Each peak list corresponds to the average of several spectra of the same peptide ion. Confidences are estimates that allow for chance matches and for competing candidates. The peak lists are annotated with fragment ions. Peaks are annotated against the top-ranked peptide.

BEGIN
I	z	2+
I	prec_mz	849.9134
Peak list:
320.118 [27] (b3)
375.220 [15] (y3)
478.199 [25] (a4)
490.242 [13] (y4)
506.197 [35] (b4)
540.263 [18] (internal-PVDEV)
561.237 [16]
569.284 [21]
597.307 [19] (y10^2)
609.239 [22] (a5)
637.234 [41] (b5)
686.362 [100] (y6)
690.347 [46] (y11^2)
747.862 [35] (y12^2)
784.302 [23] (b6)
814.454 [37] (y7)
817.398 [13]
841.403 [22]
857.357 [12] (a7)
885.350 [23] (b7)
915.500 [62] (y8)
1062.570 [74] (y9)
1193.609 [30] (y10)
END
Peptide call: GFDWMFTKPVDEVK
Estimated confidence: firm
Molecular formula: C80H115N17O22S | Share of listed intensity explained: 90% | Order not fixed by the main ion series: G1-F2, P9-V10, E12-K14

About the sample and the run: Taxon: Zea mays. Which fragmentation method? CID.